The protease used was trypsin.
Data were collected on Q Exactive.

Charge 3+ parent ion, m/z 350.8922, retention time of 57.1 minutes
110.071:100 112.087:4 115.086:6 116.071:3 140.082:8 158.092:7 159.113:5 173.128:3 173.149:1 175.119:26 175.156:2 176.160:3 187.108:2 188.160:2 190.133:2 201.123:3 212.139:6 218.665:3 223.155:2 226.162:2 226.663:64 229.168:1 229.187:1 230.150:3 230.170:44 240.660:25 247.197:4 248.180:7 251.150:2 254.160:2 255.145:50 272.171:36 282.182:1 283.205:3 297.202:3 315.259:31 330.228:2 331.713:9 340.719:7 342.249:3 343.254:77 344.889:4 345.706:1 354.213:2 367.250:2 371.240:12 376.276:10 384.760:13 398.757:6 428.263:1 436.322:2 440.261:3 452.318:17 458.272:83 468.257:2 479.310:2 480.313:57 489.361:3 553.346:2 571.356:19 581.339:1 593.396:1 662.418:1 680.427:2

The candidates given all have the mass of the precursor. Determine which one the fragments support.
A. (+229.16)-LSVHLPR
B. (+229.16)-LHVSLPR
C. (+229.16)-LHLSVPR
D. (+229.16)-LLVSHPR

(+229.16)-LHLSVPR, labeled C. Matched b and y fragment ions: 3 for A, 6 for B, 12 for C and 3 for D.

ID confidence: near certain
Peak identities:
immonium H: 110.071
immonium R-NH3: 112.087
y1-NH3: 158.092
internal SV-CO: 159.113
internal LS-CO: 173.128
y1: 175.119
internal SV: 187.108
internal LS: 201.123
internal HL-CO: 223.155
cleaved tag: 230.170
b2++: 240.660
internal HL: 251.150
y2-H2O: 254.160
y2-NH3: 255.145
y2: 272.171
b3++: 297.202
a1: 315.259
b4-H2O++: 331.713
b4++: 340.719
b1: 343.254
prec-H2O+++: 344.889
y6-H2O++: 345.706
y3-NH3: 354.213
y3: 371.240
y4-H2O: 440.261
a2: 452.318
y4: 458.272
b2: 480.313
y5-H2O: 553.346
y5: 571.356
b3: 593.396
b4-H2O: 662.418
b4: 680.427